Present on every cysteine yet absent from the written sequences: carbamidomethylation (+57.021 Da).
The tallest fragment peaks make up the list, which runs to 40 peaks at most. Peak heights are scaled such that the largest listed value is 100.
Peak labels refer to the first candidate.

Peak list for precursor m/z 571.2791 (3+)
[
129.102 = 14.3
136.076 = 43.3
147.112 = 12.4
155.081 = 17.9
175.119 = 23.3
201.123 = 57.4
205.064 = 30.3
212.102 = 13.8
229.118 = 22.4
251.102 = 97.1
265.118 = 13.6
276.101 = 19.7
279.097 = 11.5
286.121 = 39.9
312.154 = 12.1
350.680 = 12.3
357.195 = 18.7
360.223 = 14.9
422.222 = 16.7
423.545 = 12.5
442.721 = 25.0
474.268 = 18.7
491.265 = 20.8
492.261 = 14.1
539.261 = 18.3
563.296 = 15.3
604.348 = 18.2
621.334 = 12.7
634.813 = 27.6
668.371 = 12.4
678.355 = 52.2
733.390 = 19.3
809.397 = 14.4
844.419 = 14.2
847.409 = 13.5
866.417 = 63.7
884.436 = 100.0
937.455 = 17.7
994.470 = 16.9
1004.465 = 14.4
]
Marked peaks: y1+ +R at 175.12 | y5+ at 563.30 | y6++ +H at 350.68 | y8+ +PS at 884.44 | y8++ at 442.72 | y9++ +V at 492.26 | y12++ +PGM at 634.81 | b2+ +DL at 229.12 | b3-H2O+ at 312.15 | b10-H2O+ at 994.47 | a2+ at 201.12 | internal-PGM at 286.12
First choice: DLTNPGMVPSHGFSPR, probability 90%
Modifications: none
Chemical formula: C74H114N22O23S
Error: +0.4 ppm
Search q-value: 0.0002
Source protein: Integral membrane protein GPR137B (GPR137B, O60478)
Location: 321-336
Organism: Homo sapiens
Order taken from the database: D1-L2, T3-N4, P5-M7, P9-S10, G12-P15
Likely also present: DYQELMNVK, 2+, precursor 570.27. Ions: y1+ at 147.11 | b2+ at 279.10 | y3+ at 360.22 | y4+ at 491.27 | y5+ at 604.35 | y6+ at 733.39

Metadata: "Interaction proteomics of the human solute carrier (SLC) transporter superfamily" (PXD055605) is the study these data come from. Sampled organism(s): Homo sapiens. Sample conditions: strain: HEK 293 Jump In T-REx; material: cells; genotype: overexpression of strep-HA-tagged SLC15A3; treatment: doxycycline induction; dose: 1 µg/mL doxycycline; time: 24 h induction; medium: high-glucose DMEM with 10% FBS; extract: StrepTactin affinity purification. The peptides come from proteins digested with trypsin. Setup: Q Exactive, HCD.